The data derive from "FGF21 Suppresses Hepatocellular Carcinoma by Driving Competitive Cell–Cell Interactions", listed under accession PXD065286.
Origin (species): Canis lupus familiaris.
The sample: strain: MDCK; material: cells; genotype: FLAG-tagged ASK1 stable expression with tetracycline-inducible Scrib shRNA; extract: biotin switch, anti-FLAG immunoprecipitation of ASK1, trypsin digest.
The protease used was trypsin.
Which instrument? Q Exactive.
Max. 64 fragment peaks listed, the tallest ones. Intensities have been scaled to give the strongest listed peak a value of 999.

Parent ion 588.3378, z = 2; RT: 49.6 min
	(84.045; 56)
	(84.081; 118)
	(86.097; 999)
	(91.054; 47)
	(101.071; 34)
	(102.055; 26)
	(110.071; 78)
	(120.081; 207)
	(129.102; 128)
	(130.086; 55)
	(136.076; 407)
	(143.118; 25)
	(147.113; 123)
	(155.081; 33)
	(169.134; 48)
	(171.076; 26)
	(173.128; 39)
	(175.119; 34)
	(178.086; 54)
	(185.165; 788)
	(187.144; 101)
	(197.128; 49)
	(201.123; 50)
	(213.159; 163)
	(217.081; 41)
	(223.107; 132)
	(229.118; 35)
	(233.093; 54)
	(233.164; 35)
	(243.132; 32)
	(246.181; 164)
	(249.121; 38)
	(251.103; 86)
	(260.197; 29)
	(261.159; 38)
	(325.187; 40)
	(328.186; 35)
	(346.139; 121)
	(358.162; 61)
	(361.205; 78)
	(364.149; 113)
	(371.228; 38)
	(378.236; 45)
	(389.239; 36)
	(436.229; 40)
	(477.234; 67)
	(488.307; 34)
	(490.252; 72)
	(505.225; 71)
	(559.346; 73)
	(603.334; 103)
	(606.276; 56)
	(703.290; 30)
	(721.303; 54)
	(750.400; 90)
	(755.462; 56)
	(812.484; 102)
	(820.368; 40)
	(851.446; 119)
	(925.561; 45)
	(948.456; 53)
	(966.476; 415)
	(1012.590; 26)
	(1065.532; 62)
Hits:
- YSLGPVAVELK (confident)
Formula: C55H90N12O16 | Calculated mass: 1174.6598 Da | Precursor error: +1.1 ppm | Neutral mass: 1174.661 Da | Residues whose order the peaks leave open: P5-V6
Fragment ions: 84.045 Imm-E-H2O | 84.081 Imm-K-NH3 | 86.097 Imm-L/I | 102.055 Imm-E | 129.102 y1-H2O | 130.086 y1-NH3 | 136.076 Imm-Y | 147.113 y1 | 223.107 a2 | 233.093 b2-H2O | 251.103 b2 | 260.197 y2 | 325.187 internal GPVA | 371.228 y3-H2O | 378.236 y7++ | 389.239 y3 | 488.307 y4 | 559.346 y5 | 755.462 y7 | 812.484 y8 | 925.561 y9 | 1012.590 y10